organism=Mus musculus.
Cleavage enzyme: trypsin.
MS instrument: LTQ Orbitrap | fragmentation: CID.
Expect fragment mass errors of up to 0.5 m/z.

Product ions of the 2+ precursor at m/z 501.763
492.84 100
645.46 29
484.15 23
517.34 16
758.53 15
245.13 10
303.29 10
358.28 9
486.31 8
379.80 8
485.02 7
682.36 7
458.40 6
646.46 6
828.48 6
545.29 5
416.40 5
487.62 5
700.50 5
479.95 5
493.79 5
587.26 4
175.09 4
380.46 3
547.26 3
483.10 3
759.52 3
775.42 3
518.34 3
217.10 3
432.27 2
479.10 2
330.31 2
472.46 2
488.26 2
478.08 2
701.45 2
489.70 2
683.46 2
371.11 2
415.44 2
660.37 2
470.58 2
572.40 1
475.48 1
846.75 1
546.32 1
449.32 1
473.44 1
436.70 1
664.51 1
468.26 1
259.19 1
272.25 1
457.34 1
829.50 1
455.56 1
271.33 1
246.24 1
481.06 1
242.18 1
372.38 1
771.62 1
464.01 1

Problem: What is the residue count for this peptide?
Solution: Peptide length = 8 residues.

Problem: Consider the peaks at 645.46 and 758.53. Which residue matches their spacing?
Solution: Here the gap is 113.07, a match for leucine or isoleucine (L/I) with its residue mass of 113.08.

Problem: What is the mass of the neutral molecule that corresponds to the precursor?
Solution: In daltons, 1001.511, from (m/z − 1.00728) × 2.

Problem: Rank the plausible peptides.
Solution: DEIQTIQR
Chance of being right: 99%

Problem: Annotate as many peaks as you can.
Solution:
175.09 y1
303.29 y2
416.40 y3
517.34 y4
645.46 y5
758.53 y6
379.80 y6^2
245.13 b2
358.28 b3
486.31 b4
587.26 b5
700.50 b6
828.48 b7
682.36 b6-18
217.10 a2
330.31 a3
492.84 prec-18^2
518.34 y4 iso1
646.46 y5 iso1
701.45 b6 iso1
759.52 y6 iso1
829.50 b7 iso1

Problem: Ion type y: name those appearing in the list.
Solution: y1, y2, y3, y4, y5 and y6.

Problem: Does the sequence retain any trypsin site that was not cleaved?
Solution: The peptide contains none.

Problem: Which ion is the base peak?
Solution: For m/z 492.84, the assignment is prec-18^2: the whole peptide after loss of water.

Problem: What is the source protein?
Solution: Myosin-10 (Myh10, Q5SV64), residues 631 to 638.